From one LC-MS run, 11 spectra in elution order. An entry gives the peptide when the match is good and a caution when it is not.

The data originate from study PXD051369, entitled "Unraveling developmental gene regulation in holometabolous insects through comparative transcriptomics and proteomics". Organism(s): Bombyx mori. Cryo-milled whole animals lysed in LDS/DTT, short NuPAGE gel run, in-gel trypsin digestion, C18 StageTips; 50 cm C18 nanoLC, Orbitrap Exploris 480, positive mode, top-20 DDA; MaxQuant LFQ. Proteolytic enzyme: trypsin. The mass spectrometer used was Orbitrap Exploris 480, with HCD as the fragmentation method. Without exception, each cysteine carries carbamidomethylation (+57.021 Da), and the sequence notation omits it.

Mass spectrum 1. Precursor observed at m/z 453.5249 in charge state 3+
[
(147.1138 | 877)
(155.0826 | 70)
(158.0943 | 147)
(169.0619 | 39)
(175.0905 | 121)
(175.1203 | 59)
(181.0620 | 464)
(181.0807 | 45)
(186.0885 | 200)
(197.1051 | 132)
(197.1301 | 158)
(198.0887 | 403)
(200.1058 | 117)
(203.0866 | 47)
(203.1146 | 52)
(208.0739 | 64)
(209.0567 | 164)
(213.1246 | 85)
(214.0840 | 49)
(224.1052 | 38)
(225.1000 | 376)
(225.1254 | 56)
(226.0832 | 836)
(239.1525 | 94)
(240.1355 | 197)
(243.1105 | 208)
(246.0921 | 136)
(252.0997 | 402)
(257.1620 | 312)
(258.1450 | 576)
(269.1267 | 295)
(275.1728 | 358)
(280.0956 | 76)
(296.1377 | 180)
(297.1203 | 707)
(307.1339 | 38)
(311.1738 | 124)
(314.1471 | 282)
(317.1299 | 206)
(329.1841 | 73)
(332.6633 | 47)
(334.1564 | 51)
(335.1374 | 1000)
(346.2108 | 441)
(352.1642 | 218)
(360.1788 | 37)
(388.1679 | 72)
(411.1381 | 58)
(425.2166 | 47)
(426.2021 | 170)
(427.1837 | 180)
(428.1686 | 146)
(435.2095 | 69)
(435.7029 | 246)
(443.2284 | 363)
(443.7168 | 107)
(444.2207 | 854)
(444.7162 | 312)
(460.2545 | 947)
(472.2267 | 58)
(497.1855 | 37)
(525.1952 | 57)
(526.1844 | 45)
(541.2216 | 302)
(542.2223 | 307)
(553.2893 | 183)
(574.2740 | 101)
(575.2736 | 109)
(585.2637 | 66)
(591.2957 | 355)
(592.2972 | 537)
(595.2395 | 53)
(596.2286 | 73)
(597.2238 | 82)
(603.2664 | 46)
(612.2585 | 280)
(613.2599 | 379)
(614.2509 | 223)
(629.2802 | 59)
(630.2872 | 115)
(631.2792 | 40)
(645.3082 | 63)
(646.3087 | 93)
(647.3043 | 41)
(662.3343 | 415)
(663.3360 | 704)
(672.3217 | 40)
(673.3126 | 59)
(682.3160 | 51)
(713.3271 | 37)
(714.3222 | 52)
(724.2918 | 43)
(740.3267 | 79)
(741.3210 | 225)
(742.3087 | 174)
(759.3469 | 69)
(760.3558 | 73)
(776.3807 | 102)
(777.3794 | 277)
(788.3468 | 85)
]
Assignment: none found

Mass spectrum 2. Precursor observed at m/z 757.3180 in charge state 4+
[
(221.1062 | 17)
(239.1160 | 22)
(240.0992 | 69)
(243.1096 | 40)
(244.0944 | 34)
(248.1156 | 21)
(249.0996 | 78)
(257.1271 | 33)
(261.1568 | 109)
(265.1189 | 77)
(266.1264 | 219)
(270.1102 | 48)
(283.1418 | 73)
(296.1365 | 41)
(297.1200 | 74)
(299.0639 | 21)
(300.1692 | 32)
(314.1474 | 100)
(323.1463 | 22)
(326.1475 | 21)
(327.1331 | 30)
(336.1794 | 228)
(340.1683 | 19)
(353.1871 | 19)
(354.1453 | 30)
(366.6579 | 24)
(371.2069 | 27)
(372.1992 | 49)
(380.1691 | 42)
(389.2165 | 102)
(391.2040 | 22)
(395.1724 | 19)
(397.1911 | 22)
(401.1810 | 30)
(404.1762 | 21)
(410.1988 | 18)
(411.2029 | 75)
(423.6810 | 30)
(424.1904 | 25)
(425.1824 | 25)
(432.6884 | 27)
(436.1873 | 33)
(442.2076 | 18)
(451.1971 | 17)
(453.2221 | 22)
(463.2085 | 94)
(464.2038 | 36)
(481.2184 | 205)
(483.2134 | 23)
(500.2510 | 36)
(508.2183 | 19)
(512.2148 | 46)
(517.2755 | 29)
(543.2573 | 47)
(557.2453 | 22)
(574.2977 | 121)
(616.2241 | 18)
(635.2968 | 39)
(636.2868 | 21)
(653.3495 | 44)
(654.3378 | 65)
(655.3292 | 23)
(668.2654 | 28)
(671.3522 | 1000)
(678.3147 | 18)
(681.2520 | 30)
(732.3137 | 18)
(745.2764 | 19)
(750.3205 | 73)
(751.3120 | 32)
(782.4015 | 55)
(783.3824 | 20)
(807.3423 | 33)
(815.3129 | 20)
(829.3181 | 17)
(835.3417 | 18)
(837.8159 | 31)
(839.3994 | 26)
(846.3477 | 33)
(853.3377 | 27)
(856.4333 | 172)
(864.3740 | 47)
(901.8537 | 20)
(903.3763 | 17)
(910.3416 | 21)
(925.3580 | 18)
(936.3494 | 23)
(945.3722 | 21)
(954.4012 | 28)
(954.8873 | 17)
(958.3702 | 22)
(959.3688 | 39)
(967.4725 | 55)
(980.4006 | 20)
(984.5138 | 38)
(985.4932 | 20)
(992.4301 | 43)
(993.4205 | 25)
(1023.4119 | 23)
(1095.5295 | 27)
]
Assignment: no peptide assigned

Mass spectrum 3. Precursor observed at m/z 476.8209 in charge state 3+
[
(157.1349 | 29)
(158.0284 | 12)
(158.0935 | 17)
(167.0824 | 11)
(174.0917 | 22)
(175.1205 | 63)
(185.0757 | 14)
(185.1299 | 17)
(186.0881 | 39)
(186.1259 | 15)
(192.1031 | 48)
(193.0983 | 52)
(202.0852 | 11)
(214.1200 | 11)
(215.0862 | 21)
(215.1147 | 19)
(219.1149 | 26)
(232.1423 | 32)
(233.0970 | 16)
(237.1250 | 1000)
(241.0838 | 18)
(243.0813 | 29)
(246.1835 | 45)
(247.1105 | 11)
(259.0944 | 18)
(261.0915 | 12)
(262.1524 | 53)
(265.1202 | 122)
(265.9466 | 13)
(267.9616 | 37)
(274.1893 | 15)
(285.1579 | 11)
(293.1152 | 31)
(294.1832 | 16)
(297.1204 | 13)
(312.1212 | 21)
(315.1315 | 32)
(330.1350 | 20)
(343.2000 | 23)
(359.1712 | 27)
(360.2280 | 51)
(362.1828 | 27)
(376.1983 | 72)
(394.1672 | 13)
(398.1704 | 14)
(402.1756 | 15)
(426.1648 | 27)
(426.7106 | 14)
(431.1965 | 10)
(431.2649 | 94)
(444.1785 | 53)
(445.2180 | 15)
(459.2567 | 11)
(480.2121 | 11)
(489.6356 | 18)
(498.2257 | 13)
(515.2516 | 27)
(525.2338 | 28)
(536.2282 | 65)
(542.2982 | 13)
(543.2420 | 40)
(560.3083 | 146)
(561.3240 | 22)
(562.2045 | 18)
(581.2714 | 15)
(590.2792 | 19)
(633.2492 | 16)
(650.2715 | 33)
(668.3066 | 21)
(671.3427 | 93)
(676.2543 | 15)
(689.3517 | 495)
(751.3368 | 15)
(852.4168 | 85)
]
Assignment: no reliable match

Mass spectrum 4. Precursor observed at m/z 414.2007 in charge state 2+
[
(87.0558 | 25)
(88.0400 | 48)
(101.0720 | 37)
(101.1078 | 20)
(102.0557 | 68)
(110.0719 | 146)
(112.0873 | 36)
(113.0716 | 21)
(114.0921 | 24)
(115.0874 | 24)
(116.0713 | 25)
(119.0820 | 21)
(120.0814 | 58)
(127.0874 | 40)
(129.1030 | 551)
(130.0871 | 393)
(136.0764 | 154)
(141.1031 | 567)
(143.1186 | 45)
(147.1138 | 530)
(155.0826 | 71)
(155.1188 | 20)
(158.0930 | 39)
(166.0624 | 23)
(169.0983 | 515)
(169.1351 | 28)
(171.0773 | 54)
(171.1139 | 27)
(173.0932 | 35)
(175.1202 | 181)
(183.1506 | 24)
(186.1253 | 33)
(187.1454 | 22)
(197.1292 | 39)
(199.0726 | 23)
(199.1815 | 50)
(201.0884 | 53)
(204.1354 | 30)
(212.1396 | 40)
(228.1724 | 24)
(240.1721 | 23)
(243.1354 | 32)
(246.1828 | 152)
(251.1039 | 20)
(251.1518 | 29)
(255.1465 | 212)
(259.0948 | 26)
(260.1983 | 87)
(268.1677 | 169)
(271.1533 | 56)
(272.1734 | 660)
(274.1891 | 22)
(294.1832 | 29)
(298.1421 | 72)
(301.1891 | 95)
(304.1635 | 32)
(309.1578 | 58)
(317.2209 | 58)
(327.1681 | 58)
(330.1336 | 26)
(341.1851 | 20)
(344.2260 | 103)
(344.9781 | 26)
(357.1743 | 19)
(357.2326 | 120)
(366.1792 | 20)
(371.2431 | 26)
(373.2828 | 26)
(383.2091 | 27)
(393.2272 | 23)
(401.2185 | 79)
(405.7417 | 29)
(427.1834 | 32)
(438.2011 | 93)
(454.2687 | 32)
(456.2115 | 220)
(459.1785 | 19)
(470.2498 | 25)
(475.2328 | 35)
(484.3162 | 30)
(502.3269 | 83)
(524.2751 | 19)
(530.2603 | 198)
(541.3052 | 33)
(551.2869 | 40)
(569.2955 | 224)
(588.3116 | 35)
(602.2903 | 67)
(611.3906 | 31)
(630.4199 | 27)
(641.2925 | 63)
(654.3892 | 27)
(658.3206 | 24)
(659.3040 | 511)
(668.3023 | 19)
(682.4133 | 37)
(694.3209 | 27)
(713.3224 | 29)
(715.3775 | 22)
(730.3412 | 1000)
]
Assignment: not identified

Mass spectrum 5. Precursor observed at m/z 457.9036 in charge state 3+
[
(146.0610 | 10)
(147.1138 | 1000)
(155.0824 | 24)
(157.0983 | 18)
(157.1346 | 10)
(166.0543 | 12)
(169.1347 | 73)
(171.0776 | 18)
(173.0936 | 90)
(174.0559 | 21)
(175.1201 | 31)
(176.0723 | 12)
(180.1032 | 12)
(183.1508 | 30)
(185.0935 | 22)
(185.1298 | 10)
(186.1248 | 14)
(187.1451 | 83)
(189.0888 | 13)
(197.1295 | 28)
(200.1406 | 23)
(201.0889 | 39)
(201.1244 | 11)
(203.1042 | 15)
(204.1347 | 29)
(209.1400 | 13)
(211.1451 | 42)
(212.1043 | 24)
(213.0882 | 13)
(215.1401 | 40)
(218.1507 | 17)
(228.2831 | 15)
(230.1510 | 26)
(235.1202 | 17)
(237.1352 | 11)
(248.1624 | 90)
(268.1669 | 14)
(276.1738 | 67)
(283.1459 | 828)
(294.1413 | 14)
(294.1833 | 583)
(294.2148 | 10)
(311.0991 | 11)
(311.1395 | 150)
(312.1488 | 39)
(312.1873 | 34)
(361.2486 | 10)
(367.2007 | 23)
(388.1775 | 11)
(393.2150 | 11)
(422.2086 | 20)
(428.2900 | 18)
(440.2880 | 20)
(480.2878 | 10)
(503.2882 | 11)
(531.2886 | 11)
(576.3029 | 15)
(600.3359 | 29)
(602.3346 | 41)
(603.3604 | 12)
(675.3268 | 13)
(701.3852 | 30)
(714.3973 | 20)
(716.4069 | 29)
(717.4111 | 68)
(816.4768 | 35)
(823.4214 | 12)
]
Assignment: not identified

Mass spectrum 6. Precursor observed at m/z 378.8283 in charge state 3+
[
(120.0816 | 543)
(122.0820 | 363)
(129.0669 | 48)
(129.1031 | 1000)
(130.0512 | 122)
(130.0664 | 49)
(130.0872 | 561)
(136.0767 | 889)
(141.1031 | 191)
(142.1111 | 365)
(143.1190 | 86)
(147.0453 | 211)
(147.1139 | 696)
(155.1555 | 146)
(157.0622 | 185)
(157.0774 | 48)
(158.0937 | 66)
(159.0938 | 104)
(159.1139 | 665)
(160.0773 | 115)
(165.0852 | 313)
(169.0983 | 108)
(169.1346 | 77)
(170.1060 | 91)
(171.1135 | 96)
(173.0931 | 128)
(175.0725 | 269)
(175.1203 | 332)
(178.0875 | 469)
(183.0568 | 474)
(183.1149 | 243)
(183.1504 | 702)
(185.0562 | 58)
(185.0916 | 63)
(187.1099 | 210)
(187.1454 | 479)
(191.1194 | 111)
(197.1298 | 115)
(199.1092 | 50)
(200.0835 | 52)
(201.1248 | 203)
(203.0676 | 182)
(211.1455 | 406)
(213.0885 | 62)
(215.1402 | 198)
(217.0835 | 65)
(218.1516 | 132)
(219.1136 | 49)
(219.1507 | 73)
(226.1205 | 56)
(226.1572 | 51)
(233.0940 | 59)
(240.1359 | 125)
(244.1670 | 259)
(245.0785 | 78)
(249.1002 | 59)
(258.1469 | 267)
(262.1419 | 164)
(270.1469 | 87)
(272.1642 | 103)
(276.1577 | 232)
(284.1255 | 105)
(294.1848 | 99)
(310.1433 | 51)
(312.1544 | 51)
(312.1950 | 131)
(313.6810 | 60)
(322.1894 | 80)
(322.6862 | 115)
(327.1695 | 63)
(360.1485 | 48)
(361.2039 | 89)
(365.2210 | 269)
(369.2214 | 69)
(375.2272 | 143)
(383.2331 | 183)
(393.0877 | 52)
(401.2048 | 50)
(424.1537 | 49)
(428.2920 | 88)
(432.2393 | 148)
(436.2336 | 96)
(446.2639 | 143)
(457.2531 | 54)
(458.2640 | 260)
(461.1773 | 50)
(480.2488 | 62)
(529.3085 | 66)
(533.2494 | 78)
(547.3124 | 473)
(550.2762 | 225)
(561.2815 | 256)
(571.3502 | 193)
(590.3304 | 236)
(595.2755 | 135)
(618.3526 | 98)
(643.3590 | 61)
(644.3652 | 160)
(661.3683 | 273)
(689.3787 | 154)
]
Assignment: no peptide assigned

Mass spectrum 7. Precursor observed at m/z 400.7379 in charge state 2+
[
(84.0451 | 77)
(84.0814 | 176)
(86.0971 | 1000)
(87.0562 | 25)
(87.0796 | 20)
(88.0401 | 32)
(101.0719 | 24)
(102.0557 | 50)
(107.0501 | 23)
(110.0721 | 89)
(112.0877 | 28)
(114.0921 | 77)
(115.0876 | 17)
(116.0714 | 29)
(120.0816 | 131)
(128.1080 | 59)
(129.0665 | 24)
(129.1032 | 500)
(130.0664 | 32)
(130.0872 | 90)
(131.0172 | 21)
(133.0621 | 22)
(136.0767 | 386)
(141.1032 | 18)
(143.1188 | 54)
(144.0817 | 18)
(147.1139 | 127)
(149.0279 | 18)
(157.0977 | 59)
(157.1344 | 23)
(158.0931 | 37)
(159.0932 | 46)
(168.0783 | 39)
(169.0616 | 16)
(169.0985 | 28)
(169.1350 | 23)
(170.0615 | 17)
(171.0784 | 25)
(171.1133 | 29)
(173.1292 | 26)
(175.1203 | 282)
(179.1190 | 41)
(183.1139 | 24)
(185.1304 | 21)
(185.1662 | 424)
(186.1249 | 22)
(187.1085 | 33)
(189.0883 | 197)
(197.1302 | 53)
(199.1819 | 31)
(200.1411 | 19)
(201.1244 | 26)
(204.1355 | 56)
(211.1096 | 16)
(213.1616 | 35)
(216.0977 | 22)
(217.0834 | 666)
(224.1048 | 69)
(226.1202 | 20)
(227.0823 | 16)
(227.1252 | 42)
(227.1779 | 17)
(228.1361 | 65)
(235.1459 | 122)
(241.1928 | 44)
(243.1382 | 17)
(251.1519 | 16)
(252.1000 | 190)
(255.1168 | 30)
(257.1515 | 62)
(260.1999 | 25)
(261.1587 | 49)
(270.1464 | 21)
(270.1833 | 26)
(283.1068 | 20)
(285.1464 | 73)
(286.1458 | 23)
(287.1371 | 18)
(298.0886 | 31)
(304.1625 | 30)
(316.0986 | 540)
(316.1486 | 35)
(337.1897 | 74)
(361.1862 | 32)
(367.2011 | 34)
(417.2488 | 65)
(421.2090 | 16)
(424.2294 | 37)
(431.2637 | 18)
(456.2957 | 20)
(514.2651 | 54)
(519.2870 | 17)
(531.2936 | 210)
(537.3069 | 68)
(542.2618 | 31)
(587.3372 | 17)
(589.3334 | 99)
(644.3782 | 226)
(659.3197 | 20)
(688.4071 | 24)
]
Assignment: GVINIER
Estimated probability: 0.65
Peaks accounted for:
imm(E-H2O)	84.0451
imm(L/I)	86.0971
imm(N)	87.0562
imm(E)	102.0557
imm(R-NH3)	112.0877
a2	129.1032
b2	157.0977
y1-NH3	158.0931
y1	175.1203
b3	270.1833
y2-NH3	287.1371
y2	304.1625
b4-NH3	367.2011
y3	417.2488
y4-NH3	514.2651
y4	531.2936
y5	644.3782

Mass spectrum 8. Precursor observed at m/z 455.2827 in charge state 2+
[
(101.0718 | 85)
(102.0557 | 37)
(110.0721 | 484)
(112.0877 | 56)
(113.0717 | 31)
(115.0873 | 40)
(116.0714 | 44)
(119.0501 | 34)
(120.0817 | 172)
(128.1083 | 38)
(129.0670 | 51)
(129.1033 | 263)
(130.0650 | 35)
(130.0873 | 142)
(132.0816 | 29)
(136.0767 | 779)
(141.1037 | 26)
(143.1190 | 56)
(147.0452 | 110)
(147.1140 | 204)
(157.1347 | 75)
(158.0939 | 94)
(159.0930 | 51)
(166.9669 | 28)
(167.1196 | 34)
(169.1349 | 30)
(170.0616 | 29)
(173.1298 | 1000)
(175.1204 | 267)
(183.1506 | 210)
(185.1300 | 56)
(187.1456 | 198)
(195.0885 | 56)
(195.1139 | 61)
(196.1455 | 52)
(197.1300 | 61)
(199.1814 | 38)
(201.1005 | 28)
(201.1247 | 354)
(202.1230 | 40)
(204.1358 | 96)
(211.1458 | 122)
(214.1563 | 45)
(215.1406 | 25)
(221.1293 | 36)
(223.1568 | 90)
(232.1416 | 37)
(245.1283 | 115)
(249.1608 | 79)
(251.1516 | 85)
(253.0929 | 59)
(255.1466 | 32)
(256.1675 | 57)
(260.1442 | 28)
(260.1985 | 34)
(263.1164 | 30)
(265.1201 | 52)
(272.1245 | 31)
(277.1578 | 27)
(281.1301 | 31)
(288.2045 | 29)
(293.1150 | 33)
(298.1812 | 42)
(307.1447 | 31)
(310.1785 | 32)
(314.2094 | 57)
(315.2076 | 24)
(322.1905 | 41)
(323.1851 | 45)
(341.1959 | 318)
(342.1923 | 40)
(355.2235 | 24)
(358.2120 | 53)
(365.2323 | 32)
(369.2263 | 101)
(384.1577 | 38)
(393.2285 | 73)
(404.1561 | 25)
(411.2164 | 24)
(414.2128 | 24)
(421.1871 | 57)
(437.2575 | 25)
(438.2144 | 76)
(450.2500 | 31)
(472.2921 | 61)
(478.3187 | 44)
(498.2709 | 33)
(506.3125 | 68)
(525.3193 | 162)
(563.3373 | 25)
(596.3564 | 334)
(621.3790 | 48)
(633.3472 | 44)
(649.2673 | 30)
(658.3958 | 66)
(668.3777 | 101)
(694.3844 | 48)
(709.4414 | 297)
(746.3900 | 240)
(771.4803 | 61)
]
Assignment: SLLAAIHGK
Estimated probability: 0.85
Peaks accounted for:
imm(H)	110.0721
y1-H2O	129.1033
y1-NH3	130.0873
y1	147.1140
a2	173.1298
b2	201.1247
y2	204.1358
int. LAA	256.1675
b3	314.2094
int. AIH	322.1905
y3-H2O	323.1851
y3	341.1959
y7++	355.2235
int. AAIH	393.2285
y4-NH3	437.2575
y5	525.3193
y6	596.3564
y7	709.4414

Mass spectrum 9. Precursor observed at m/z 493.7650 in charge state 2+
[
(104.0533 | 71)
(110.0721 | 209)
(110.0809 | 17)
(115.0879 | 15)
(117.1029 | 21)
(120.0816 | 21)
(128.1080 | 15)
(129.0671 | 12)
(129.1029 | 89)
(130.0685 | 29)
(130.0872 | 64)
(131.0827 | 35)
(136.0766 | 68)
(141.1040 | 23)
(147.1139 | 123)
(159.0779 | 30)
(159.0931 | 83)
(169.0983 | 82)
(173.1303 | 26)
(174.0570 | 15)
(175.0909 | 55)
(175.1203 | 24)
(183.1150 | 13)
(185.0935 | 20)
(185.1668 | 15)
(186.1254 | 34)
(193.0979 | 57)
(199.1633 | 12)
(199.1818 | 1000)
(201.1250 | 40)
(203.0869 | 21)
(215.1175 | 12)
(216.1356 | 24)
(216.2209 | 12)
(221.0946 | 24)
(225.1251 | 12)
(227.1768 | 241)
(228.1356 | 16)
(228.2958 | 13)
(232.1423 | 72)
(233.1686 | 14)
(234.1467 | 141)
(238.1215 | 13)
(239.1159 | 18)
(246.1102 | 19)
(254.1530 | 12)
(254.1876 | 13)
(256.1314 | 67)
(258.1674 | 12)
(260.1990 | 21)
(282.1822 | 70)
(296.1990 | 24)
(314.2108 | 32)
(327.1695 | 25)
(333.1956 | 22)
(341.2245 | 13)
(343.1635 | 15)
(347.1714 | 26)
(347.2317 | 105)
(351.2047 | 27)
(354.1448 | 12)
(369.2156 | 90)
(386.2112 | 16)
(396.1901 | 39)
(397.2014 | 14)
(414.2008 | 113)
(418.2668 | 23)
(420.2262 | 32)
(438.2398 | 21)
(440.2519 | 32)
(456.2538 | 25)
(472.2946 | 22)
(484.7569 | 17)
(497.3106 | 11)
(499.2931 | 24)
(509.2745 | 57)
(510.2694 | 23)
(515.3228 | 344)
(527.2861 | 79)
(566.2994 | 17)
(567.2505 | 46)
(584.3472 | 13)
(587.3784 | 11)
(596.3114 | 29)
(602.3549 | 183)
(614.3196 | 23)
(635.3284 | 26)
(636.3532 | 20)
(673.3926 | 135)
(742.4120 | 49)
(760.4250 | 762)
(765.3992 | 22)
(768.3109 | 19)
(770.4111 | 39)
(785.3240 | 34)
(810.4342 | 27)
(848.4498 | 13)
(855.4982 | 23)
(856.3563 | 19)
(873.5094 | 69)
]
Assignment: no confident match
A peptide near this m/z would explain some peaks: LLSASPALSK/2 at m/z 493.80, with y1 147.1139, b2 227.1768, y2 234.1467, y3 347.2317, y4 418.2668, y5 515.3228, y6 602.3549, y7 673.3926, y8 760.4250, y9 873.5094

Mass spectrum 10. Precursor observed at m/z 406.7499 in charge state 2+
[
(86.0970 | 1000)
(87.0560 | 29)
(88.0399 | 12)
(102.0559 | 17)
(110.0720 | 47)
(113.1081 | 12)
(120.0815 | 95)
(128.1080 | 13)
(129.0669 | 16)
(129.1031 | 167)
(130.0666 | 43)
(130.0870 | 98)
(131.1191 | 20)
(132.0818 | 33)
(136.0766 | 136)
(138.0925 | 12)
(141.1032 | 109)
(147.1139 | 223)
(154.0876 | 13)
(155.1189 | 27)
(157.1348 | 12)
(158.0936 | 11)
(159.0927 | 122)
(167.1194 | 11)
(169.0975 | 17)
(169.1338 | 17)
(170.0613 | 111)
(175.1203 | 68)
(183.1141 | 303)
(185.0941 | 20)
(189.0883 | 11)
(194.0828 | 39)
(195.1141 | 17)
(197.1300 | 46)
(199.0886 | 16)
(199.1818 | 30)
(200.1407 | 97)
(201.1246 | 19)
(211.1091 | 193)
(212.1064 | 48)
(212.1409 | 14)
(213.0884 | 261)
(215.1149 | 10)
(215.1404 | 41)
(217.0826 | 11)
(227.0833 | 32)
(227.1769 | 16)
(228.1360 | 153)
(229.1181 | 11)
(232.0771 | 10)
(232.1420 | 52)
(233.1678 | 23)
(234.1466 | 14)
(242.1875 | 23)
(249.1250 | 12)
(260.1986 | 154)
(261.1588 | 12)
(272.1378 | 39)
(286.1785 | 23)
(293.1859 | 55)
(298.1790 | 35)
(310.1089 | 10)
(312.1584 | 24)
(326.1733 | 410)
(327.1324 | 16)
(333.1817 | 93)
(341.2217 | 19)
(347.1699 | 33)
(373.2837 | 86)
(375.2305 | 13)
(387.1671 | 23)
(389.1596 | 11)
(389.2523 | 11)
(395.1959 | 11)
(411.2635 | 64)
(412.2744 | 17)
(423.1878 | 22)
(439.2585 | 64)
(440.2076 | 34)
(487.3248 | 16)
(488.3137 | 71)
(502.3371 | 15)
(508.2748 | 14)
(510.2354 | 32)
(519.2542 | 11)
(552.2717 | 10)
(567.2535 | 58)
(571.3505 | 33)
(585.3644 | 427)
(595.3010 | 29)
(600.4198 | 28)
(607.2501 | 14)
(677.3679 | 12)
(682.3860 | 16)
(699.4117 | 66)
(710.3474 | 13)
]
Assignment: LNPDIIK
Estimated probability: 0.95
Peaks accounted for:
imm(L/I)	86.0970
imm(N)	87.0560
imm(D)	88.0399
y1-H2O	129.1031
y1-NH3	130.0870
y1	147.1139
int. PD-CO	185.0941
int. II-CO	199.1818
a2	200.1407
int. DI-CO	201.1246
b2-NH3	211.1091
int. NP	212.1064
int. PD	213.0884
int. II	227.1769
b2	228.1360
int. DI	229.1181
y2-H2O	242.1875
y2	260.1986
y5++	293.1859
int. PDI	326.1733
int. NPD	327.1324
y3	373.2837
b4-NH3	423.1878
int. PDII	439.2585
y4	488.3137
y5	585.3644
y6-NH3	682.3860
y6	699.4117

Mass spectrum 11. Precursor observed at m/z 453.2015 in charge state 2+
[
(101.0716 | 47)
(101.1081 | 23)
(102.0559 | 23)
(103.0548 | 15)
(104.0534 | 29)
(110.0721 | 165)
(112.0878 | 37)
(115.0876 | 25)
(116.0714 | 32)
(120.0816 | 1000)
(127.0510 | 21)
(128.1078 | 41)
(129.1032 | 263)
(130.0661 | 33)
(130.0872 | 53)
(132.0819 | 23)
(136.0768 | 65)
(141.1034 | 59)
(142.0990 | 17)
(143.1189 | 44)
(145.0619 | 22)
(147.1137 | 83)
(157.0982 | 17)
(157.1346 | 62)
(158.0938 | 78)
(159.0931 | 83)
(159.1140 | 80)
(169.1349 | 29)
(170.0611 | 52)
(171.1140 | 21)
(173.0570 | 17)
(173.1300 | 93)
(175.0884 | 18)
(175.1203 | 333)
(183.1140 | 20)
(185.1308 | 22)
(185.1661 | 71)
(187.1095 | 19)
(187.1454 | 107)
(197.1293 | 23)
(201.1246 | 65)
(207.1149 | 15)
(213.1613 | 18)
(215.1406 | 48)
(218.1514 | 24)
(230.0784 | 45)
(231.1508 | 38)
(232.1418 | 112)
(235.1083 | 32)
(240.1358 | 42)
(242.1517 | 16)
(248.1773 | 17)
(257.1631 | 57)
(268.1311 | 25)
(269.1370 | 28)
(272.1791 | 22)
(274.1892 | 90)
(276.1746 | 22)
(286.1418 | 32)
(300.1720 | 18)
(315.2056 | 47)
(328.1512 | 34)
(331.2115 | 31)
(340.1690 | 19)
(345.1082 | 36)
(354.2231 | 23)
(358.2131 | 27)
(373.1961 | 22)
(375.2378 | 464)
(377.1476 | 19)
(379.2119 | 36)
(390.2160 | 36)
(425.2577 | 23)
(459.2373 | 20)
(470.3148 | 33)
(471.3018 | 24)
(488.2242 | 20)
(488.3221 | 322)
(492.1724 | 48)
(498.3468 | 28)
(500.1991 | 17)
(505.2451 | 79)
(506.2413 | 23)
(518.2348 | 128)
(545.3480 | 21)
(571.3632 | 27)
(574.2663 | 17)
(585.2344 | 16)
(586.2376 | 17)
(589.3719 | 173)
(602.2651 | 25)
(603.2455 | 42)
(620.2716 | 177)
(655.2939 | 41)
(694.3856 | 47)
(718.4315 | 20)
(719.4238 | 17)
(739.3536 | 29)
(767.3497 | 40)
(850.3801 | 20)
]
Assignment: no reliable match